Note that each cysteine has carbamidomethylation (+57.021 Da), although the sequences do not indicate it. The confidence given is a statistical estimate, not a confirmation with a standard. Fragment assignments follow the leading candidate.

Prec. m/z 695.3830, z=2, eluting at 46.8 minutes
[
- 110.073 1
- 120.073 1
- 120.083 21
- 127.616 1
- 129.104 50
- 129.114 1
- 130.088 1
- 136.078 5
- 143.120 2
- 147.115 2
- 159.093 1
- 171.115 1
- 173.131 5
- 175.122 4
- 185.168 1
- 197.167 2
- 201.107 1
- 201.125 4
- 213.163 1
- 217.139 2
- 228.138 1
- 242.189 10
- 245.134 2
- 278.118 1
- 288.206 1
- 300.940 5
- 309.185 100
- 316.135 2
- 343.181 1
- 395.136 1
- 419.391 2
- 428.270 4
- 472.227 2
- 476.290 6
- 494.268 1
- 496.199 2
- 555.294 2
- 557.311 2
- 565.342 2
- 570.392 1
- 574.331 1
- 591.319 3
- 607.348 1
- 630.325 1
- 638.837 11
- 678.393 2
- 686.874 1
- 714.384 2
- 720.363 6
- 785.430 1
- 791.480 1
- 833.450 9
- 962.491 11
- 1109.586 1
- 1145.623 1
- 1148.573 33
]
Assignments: 129.114 = Imm-R, 159.093 = Imm-W, 175.122 = y1, 242.189 = b2, 288.206 = y2, 428.270 = b3, 476.290 = y4, 557.311 = b4, 591.319 = y5, 630.325 = y10-NH3 2+, 638.837 = y10 2+, 686.874 = parent-NH3 2+, 720.363 = y6, 833.450 = y7, 962.491 = y8, 1148.573 = y9
Rank 1: IKWELEDTSLR (very high)
Modified residues: none
Calculated mass: 1388.7300 Da
Mass error: +15.4 ppm
Matched intensity: 31%
Bond coverage: 9 of 10
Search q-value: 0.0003
Measured neutral mass: 1388.751 Da

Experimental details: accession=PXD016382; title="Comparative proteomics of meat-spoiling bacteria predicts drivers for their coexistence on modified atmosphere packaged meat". Digestion enzyme: trypsin. The instrument in this experiment was Q Exactive HF-X; ions were fragmented by HCD.